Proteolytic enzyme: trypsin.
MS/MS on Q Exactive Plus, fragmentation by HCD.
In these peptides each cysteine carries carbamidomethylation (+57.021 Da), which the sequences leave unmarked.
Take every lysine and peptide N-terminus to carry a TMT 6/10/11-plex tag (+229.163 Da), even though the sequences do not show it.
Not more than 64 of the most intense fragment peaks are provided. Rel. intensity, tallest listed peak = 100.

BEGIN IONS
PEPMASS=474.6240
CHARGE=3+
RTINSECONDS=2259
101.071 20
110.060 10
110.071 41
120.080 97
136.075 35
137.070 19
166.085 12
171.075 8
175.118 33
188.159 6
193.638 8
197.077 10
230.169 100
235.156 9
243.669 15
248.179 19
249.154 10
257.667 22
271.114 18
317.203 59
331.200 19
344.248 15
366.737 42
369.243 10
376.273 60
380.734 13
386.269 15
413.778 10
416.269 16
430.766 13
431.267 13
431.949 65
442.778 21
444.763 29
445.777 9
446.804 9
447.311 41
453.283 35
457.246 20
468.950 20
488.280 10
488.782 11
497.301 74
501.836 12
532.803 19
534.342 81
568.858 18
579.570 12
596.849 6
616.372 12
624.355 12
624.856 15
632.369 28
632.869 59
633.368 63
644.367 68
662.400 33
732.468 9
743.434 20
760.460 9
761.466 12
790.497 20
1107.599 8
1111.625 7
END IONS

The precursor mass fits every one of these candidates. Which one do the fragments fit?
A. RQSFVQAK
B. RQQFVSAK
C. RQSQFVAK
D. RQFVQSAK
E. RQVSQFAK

Answer D: RQFVQSAK.

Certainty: near certain, 99%
Matched peaks:
230.17 → cleaved tag
120.08 → F immonium
534.34 → y3
497.30 → b2-NH3
644.37 → b3-NH3
376.27 → y1
447.31 → y2
662.40 → y4
444.76 → b5(2+)
257.67 → b2(2+)
743.43 → b4-NH3
101.07 → Q immonium
468.95 → precursor-NH3(3+)
331.20 → b3(2+)
386.27 → b1
380.73 → b4(2+)
761.47 → y5
488.78 → b6(2+) 13C
488.28 → b6(2+)
249.15 → b2-NH3(2+)
760.46 → b4
732.47 → a4
193.64 → b1(2+)